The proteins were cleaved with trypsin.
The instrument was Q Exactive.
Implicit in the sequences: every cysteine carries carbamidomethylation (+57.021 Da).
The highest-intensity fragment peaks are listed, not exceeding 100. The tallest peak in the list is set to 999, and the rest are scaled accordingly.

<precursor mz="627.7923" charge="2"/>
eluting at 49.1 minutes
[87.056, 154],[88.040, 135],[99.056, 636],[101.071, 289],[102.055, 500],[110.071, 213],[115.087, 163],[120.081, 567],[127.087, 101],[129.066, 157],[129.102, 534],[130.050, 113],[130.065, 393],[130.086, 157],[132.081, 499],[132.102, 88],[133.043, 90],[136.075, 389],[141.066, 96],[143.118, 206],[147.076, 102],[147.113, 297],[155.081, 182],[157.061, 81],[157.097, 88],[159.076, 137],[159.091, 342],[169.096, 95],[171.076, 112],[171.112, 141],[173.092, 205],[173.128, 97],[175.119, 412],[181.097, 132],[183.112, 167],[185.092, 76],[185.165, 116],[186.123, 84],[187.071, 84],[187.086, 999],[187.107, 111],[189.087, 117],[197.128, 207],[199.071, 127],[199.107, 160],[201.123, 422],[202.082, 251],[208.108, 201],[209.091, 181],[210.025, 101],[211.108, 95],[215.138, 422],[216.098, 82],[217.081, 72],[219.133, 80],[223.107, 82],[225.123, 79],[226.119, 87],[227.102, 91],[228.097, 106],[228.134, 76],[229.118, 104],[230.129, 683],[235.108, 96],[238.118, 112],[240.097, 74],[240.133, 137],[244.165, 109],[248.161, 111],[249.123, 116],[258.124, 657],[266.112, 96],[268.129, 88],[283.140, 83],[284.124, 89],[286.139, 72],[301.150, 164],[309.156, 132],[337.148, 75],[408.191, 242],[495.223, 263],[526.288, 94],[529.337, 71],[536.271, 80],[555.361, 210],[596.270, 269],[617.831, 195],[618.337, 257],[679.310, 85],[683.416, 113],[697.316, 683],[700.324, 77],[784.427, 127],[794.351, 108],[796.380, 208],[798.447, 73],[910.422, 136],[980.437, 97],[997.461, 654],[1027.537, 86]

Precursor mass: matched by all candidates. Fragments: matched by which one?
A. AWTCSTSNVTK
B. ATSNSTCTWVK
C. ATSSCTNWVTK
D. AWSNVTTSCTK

D, sequence AWSNVTTSCTK. Count of matched b and y ions: 4 for A, 2 for B, 3 for C and 10 for D.

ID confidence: 0.99
What each peak is:
230.129	a2
697.316	y6
258.124	b2
997.461	y9
129.102	y1-H2O
159.091	immonium W
147.113	y1
596.270	y5
495.223	y4
408.191	y3
796.380	y7
301.150	internal SNV
130.086	y1-NH3
87.056	immonium N
910.422	y8
248.161	y2
980.437	y9-NH3
133.043	immonium C(cam)
679.310	y6-H2O
283.140	internal SNV-H2O